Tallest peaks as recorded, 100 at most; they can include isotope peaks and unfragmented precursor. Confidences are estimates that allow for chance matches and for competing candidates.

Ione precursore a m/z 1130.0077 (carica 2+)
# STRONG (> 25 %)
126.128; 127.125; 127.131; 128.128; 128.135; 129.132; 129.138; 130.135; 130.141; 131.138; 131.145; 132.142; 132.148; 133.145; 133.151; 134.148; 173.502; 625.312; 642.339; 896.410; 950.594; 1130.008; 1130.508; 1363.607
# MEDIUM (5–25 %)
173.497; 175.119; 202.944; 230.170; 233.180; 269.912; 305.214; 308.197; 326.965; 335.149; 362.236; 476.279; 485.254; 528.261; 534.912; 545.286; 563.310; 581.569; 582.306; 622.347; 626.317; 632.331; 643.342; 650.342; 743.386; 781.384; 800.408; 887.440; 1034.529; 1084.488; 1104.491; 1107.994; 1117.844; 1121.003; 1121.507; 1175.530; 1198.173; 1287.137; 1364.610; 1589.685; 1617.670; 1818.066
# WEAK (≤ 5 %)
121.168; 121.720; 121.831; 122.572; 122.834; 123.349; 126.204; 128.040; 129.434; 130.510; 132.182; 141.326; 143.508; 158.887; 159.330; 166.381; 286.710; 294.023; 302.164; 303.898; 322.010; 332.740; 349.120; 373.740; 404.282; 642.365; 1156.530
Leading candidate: (tmtpro)-GNSSMDSTAGC(cam)SGTPPIC(cam)R
Confidence: 99%
Elemental formula: C82[13C]7H148N26[15N]2O34S3
Calculated monoisotopic mass: 2258.0050 Da
Precursor mass error: -1.9 ppm
Bond coverage: 15 of 18
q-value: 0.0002
Source protein: Neurofibromin (Nf1, P97526)
Protein positions: 665-683
Fragment matches: tag reporter (126.13), tag reporter (127.13), tag reporter (127.13), tag reporter (128.13), tag reporter (128.14), tag reporter (129.13), tag reporter (129.14), tag reporter (130.14), tag reporter (130.14), tag reporter (131.14), tag reporter (131.15), tag reporter (132.14), tag reporter (132.15), tag reporter (133.15), tag reporter (133.15), tag reporter (134.15), y1 (175.12), whole tag (305.21), internal PPI (308.20), y2 (335.15), b1 (362.24), b2 (476.28), y4-17 (528.26), y4 (545.29), b3 (563.31), a4 (622.35), y5-17 (625.31), y5-17 13C (626.32), b4-18 (632.33), y5 (642.34), y5 13C (643.34), b4 (650.34), y6 (743.39), b5 (781.38), y7 (800.41), y8 (887.44), b6 (896.41), b8 (1084.49), y10 (1104.49), prec-18^2 (1121.00), prec-18^2 13C (1121.51), prec^2 (1130.01), prec^2 13C (1130.51), y11 (1175.53), y13 (1363.61), y13 13C (1364.61), a14 (1589.69), b14 (1617.67)

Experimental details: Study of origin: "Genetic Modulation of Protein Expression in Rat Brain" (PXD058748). The sample is from Rattus norvegicus. Experimental condition: material: whole brain. Proteins were proteolysed with trypsin. Measured on Orbitrap Fusion (HCD).